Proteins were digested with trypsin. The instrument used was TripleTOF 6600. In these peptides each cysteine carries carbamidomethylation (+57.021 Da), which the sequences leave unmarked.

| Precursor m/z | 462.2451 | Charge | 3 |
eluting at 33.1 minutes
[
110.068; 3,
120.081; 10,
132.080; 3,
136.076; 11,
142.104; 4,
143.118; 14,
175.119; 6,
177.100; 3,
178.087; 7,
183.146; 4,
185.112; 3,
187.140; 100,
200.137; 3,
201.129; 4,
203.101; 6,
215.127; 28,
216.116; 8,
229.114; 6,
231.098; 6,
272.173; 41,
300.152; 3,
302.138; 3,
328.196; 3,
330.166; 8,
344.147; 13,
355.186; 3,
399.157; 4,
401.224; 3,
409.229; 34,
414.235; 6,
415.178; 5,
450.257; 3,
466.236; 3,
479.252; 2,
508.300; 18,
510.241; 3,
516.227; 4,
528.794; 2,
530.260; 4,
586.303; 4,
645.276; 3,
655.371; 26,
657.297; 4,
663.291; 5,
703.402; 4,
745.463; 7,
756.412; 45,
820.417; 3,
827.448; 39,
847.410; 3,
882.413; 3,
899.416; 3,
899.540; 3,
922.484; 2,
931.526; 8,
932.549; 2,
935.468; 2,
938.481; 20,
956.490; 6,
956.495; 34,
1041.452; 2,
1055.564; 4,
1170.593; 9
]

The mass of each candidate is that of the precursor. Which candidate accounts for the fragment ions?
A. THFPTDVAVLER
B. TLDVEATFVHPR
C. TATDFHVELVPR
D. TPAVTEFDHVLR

B (TLDVEATFVHPR). Matches (b and y ions) = 2 for A, 12 for B, 2 for C and 1 for D.

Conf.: 0.99
Identified fragments:
175.119: y1+
272.173: y2+
409.229: y3+
508.300: y4+
655.371: y5+
756.412: y6+
827.448: y7+
414.235: y7++
956.495: y8+
1055.564: y9+
1170.593: y10+
330.166: b3+
938.481: y8-H2O+
344.147: internal-DVE
120.081: immonium F